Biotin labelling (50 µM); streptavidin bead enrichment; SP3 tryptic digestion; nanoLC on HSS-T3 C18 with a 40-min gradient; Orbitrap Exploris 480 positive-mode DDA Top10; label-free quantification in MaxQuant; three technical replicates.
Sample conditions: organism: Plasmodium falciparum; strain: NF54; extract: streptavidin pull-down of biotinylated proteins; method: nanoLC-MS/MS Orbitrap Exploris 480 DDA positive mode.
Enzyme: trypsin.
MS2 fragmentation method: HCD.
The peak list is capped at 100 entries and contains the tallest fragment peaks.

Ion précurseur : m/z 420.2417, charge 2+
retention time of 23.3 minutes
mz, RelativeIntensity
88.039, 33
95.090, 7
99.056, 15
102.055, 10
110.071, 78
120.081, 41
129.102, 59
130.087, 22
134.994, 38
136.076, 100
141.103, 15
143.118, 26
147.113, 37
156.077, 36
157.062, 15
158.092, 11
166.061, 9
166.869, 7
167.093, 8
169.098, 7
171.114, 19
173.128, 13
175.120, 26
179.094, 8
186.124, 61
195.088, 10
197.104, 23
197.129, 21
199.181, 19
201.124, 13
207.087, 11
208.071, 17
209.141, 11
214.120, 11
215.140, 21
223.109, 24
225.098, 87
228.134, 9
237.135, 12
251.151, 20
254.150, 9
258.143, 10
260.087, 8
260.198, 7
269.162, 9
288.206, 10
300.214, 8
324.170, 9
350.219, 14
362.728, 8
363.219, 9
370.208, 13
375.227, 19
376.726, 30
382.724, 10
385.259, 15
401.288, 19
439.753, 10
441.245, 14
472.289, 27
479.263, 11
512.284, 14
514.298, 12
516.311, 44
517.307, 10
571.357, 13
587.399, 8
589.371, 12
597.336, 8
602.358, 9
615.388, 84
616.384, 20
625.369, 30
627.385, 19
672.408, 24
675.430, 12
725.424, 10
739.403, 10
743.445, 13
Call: SHVDLLR
Match probability: 0.99
Alternatives: none
Chemical formula: C36H62N12O11
Precursor error: +3.3 ppm
Matched intensity: 29%
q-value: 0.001
Neutral mass: 838.469 Da
Termini: one end was not made by the enzyme
Order taken from the database: none
Annotation: [(88.039, "imm(D)"), (110.071, "imm(H)"), (158.092, "y1-NH3"), (175.120, "y1"), (197.104, "a2"), (207.087, "b2-H2O"), (225.098, "b2"), (288.206, "y2"), (324.170, "b3"), (376.726, "y6^2+"), (401.288, "y3"), (516.311, "y4"), (615.388, "y5")]